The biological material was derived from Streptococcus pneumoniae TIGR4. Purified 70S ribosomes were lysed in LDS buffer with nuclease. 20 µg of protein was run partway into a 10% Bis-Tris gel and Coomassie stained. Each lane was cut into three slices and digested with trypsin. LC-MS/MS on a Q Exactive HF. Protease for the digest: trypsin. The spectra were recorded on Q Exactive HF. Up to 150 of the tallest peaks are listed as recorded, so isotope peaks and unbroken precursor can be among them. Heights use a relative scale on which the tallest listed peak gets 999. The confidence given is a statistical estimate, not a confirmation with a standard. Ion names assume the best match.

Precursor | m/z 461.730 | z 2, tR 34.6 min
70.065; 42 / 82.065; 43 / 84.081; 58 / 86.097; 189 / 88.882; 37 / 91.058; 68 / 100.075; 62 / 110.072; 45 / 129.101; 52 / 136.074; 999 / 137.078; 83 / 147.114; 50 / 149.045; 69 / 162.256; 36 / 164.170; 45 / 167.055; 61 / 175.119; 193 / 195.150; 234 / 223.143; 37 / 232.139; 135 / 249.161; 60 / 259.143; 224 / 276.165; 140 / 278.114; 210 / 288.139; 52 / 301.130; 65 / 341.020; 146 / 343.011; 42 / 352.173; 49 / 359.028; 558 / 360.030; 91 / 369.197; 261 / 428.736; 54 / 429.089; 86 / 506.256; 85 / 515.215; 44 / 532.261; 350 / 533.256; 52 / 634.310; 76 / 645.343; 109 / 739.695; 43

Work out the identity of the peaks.
* 175.12 = y1 +R
* 232.14 = y2 +G
* 369.20 = y3 +H
* 532.26 = y4 +Y
* 645.34 = y5 +L
* 278.11 = b3 +GGY
* 352.17 = y3-NH3
* 301.13 = internal-YH
* 86.10 = Imm-L/I
* 110.07 = Imm-H
* 136.07 = Imm-Y
* 137.08 = Imm-Y isotope

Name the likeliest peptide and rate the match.
1. GGYLYHGR (0.99)

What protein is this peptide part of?
Large ribosomal subunit protein uL18 (rplR, Q97SU6), residues 96 to 103.